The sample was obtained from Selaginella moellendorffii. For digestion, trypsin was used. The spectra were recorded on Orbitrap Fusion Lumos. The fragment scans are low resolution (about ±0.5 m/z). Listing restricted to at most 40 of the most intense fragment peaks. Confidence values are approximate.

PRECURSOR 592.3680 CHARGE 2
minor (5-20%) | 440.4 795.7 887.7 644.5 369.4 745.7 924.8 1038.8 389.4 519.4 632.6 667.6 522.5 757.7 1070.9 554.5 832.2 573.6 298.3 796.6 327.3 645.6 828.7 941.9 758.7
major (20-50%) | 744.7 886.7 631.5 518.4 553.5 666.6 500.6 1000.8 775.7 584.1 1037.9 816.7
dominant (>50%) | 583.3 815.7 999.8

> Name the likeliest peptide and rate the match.
* IALAALLEELK: very high

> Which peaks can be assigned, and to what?
389.4 is y3, 518.4 is y4, 631.5 is y5, 744.7 is y6, 815.7 is y7, 886.7 is y8, 999.8 is y9, 500.6 is y9 2+, 1070.9 is y10, 298.3 is b3, 369.4 is b4, 440.4 is b5, 553.5 is b6, 666.6 is b7, 795.7 is b8, 924.8 is b9, 1037.9 is b10, 583.3 is prec-H2O 2+, 519.4 is y4 M+1, 554.5 is b6 M+1, 632.6 is y5 M+1, 667.6 is b7 M+1, 745.7 is y6 M+1, 796.6 is b8 M+1, 816.7 is y7 M+1, 887.7 is y8 M+1, 1000.8 is y9 M+1, 1038.8 is b10 M+1

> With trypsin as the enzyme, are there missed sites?
No.